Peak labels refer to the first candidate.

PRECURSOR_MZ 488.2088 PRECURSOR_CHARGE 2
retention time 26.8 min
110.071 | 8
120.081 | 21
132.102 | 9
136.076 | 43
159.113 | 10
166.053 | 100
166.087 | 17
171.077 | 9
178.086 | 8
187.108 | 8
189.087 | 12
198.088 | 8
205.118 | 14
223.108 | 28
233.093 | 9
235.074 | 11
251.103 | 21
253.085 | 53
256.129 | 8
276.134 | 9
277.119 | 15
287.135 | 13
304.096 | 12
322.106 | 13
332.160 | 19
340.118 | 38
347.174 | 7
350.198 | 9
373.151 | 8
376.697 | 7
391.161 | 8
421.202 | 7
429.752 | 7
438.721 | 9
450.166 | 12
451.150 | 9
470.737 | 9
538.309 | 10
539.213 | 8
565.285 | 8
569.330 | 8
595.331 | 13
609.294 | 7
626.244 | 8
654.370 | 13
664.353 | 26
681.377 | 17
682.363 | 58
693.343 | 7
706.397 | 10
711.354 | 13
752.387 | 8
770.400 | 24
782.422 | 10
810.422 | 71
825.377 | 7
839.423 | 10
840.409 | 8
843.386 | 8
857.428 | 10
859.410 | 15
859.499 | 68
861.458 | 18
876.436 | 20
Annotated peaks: 136.076 immonium Y, 166.053 y1, 189.087 y2-64, 223.108 a2, 233.093 b2-18, 235.074 y2-18, 251.103 b2, 253.085 y2, 287.135 int SAQ, 322.106 y3-18, 332.160 b3-18, 340.118 y3, 450.166 y4-18, 451.150 y4-17, 539.213 y5, 626.244 y6
Likeliest peptide: YSVSAQSSM(+15.99)
How sure: very high
PTMs: oxidation on M9; Molecular formula: C39H62N10O17S; Theoretical neutral mass: 974.4015 Da; Explained intensity: 36%; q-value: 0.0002; Species: Homo sapiens; Precursor neutral mass: 974.403 Da
Probable co-eluting peptide: VPRGQGSQF/2 at m/z 488.25, with 166.087 y1, 538.309 b5, 595.331 b6, 682.363 b7, 810.422 b8, 876.436 y8

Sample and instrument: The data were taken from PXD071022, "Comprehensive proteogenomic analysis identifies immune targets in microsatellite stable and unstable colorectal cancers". The sample derives from Homo sapiens. These peptides were analyzed without prior protease digestion. Spectra were acquired on Orbitrap Ascend.